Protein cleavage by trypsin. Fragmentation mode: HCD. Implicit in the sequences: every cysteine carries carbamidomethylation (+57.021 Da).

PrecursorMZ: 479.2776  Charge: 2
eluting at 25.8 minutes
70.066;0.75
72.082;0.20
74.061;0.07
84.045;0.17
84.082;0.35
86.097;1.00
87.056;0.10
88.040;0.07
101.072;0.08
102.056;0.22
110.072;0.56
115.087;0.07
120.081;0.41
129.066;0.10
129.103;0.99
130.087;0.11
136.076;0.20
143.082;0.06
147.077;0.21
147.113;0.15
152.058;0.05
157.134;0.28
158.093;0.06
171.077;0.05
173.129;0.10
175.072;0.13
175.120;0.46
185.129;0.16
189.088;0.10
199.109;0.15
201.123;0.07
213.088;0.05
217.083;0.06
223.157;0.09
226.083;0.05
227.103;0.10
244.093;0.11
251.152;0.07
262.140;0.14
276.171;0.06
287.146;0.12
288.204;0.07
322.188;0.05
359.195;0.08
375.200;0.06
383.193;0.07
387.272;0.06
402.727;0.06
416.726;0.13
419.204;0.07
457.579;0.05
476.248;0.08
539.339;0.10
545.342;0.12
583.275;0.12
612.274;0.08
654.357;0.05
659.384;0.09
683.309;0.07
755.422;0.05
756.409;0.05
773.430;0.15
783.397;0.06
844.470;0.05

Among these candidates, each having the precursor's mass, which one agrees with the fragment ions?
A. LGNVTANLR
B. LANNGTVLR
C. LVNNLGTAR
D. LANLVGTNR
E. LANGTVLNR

B: LANNGTVLR. In terms of matched b and y ions, the counts are 3 for A, 8 for B, 2 for C, 5 for D and 5 for E.

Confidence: 99%
Matched peaks:
- immonium L/I, 86.10
- y1, 175.12
- a2, 157.13
- immonium V, 72.08
- b2, 185.13
- y7, 773.43
- y5, 545.34
- immonium N, 87.06
- y6, 659.38
- immonium T, 74.06
- y2, 288.20
- y3, 387.27
- y1-NH3, 158.09
- y8, 844.47
- y7-H2O, 755.42
- y7-NH3, 756.41